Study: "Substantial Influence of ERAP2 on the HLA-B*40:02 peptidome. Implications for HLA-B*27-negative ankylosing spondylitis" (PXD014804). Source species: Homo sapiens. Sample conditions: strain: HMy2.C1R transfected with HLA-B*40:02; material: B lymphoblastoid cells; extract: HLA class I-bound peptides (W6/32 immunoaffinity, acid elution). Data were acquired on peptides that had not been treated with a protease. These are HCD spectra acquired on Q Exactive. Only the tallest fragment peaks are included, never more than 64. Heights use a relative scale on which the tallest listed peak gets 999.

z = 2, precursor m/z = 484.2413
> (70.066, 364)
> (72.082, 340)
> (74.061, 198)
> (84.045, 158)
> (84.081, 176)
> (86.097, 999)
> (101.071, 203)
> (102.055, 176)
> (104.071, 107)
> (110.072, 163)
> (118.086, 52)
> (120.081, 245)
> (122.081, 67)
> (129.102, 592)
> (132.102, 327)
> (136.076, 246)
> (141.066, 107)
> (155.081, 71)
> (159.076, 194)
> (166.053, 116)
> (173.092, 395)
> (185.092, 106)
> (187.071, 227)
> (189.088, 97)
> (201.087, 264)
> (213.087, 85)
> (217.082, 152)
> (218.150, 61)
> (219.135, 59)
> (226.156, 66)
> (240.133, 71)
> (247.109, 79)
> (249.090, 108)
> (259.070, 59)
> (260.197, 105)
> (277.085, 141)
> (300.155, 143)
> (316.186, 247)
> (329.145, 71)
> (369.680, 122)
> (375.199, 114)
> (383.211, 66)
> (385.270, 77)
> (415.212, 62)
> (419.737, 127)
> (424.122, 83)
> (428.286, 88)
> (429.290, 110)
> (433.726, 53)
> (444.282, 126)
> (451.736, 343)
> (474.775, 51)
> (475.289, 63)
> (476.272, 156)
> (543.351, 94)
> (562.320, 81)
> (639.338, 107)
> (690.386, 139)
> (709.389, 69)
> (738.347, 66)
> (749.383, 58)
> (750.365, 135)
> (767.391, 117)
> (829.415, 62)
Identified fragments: 132.10 [y1]; 260.20 [y2]; 476.27 [y4]; 639.34 [y5]; 767.39 [y6]; 201.09 [b2]; 329.15 [b3]; 749.38 [y6-18]; 750.37 [y6-17]; 375.20 [y6-18(2+)]; 173.09 [a2]; 84.05 [imm E-18]; 84.08 [imm K-17]; 86.10 [imm L/I]; 101.07 [imm Q]; 102.06 [imm E]; 136.08 [imm Y]
First choice: AEQYSEKL - very high, 99%
Modified residues: none; Formula: C42H66N10O16; Error: +2.3 ppm; Bond coverage: 5 of 7; Source protein: UDP-N-acetylglucosamine--peptide N-acetylglucosaminyltransferase 110 kDa subunit (OGT, O15294); Residues: 689-696; Organism: Homo sapiens; Neutral mass: 966.468 Da; Residues whose order the peaks leave open: A1-E2, S5-E6